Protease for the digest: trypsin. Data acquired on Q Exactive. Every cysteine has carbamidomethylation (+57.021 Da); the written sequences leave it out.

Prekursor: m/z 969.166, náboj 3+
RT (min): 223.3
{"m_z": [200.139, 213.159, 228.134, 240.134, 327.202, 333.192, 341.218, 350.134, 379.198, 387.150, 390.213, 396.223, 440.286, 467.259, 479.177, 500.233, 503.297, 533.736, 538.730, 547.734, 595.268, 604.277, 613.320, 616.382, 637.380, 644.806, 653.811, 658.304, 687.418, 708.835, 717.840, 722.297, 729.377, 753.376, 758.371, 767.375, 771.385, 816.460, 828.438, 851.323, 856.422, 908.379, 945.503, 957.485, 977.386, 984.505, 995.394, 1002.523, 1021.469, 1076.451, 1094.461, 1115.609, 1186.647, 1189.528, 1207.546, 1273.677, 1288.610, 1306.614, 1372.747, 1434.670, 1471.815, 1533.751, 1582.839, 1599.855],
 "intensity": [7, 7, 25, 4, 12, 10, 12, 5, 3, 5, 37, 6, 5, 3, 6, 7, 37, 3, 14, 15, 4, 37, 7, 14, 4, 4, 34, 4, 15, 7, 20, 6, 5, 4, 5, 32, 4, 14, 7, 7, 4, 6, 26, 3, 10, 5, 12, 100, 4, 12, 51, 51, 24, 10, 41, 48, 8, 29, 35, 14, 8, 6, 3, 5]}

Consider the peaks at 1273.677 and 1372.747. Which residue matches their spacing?
Gap 99.070: valine (V), residue mass 99.068.

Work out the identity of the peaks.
{"333.192": "y2", "390.213": "y3", "503.297": "y4", "616.382": "y5", "687.418": "y6", "816.460": "y7", "945.503": "y8", "1002.523": "y9", "1115.609": "y10", "1186.647": "y11", "1273.677": "y12", "1372.747": "y13", "1471.815": "y14", "350.134": "b3", "479.177": "b4", "722.297": "b6", "995.394": "b9", "1094.461": "b10", "547.734": "b10 2+", "1207.546": "b11", "604.277": "b11 2+", "1306.614": "b12", "653.811": "b12 2+", "1434.670": "b13", "717.840": "b13 2+", "1533.751": "b14", "767.375": "b14 2+", "984.505": "y9-H2O", "1582.839": "y15-NH3", "977.386": "b9-H2O", "1076.451": "b10-H2O", "538.730": "b10-H2O 2+", "1189.528": "b11-H2O", "595.268": "b11-H2O 2+", "1288.610": "b12-H2O", "644.806": "b12-H2O 2+", "708.835": "b13-H2O 2+", "758.371": "b14-H2O 2+", "200.139": "int VQ-CO", "213.159": "int VL", "228.134": "int VQ", "327.202": "int VQV", "341.218": "int LVQ", "387.150": "int GEEA", "440.286": "int VLVQ"}

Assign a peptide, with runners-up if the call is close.
DAYEKDEGSVLVQVVSAIGEEAILGWK
Posterior probability: 0.99

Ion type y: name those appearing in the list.
y2, y3, y4, y5, y6, y7, y8, y9, y10, y11, y12, y13 and y14.

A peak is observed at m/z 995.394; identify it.
The ion b9 gives the peak at m/z 995.394; it corresponds to the first 9 residues (DAYEKDEGS), charge 1+.